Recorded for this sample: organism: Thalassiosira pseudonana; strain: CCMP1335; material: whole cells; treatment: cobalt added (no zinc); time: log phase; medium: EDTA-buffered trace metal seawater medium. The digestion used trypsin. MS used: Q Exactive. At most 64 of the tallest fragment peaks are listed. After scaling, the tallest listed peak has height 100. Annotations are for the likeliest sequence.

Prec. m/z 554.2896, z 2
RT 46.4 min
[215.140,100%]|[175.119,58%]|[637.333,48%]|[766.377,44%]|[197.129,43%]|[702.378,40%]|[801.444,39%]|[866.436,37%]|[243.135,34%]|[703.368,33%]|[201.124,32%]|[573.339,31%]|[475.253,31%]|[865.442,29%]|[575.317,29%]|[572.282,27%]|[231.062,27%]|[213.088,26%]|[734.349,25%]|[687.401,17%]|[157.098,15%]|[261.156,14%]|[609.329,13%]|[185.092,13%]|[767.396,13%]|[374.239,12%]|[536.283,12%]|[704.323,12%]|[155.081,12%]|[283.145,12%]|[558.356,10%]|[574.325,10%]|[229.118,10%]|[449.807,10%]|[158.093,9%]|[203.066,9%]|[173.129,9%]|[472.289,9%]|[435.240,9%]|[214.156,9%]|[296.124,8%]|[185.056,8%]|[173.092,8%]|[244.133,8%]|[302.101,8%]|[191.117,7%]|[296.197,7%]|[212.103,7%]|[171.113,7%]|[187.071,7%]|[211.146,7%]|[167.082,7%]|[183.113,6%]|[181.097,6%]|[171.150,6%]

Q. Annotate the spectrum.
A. y1 +R = 175.119, y3 +IM[Oxidation] = 435.240, y4 +T = 536.283, y5 +T = 637.333, y6 +E = 766.377, y7 +V = 865.442, b2 +EI = 243.135, b5 +VET = 572.282, y1-NH3 = 158.093, y4-CH4SO = 472.289, y5-CH4SO = 573.339, y6-CH4SO = 702.378, y7-CH4SO = 801.444, a2 = 215.140

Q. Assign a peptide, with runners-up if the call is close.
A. EIVETTIM[Oxidation]R
Estimated confidence: 99%

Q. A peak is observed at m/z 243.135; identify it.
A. m/z 243.135: b2, the first 2 residues (EI), charge 1+.

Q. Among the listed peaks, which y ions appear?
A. y1, y3, y4, y5, y6 and y7.